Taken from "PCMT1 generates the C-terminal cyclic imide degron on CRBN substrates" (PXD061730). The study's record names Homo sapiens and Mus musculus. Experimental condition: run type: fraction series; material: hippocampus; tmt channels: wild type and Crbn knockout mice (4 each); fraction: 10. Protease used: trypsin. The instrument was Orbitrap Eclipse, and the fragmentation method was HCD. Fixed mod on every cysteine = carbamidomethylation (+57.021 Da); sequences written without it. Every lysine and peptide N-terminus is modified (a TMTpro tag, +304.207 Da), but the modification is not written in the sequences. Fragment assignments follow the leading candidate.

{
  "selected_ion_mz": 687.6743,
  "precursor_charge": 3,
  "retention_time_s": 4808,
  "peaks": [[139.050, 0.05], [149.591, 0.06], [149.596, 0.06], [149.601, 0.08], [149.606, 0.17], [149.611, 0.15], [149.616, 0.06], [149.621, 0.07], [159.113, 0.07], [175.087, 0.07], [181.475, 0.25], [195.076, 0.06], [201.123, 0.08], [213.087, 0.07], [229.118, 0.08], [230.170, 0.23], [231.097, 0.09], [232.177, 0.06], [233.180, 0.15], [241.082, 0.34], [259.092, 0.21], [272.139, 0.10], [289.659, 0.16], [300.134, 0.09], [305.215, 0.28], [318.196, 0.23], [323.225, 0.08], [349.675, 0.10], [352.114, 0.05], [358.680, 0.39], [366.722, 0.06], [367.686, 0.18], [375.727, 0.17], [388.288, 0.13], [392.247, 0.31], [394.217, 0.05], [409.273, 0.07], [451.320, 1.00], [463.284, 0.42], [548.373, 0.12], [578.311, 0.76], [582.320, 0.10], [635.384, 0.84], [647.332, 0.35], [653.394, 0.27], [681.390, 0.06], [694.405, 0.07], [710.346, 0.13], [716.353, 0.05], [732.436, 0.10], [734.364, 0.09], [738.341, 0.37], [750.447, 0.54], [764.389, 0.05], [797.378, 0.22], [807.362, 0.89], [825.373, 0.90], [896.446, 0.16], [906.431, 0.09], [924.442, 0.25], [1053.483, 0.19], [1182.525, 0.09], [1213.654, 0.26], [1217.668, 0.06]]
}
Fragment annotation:
* 451.32 = y1 +K
* 653.39 = y2 +W[+15.9949]
* 750.45 = y3 +P
* 375.73 = y3++
* 392.25 = b1 +S
* 463.28 = b2 +A
* 578.31 = b3 +D
* 738.34 = b4 +C
* 825.37 = b5 +S
* 924.44 = b6 +V
* 1053.48 = b7 +E
* 1182.53 = b8 +E
* 635.38 = y2-H2O
* 732.44 = y3-H2O
* 807.36 = b5-H2O
* 906.43 = b6-H2O
* 710.35 = a4
* 797.38 = a5
* 896.45 = a6
* 201.12 = int. VE-CO
* 229.12 = int. VE
* 231.10 = int. EE-CO
* 241.08 = int. EE-H2O
* 259.09 = int. EE
* 272.14 = int. PW[+15.9949]-CO
* 300.13 = int. PW[+15.9949]
* 305.22 = whole tag
Potential peptides:
* SADCSVEEEPW[+15.9949]K (fairly high)
Modified residues: oxidation on W11 | Precursor error: -0.3 ppm | Bonds covered: 11 of 11 | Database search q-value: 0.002 | Neutral mass: 2060.001 Da | Residues whose order the peaks leave open: none